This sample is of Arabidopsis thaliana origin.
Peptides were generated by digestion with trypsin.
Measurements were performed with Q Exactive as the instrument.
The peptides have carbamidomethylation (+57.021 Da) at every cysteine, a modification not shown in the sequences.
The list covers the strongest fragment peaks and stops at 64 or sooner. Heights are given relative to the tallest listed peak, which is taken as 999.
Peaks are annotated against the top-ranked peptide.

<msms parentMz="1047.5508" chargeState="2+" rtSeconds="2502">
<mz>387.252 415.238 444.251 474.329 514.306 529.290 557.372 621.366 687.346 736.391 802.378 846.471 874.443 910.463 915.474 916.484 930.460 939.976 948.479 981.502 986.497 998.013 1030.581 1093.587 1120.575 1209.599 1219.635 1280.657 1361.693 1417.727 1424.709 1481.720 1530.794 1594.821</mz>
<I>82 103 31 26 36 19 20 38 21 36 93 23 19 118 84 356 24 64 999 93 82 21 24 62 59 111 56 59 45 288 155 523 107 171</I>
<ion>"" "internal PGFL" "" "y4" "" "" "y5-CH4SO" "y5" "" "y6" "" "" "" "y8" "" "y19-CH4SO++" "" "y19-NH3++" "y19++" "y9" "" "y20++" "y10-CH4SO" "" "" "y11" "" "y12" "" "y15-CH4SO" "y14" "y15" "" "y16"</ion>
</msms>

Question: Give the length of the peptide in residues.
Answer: It contains 21 residues.

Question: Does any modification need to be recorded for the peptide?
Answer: Yes, record deamidation on N16 and oxidation on M17.

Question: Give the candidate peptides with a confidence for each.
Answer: VVPGFLGGSADLASSN[+0.9840]M[+15.9949]TLLK - confident

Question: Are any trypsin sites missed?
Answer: No missed sites.

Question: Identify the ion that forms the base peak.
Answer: m/z 948.479, ion y19++, the last 19 residues (PGFLGGSADLASSNMTLLK), charge 2+.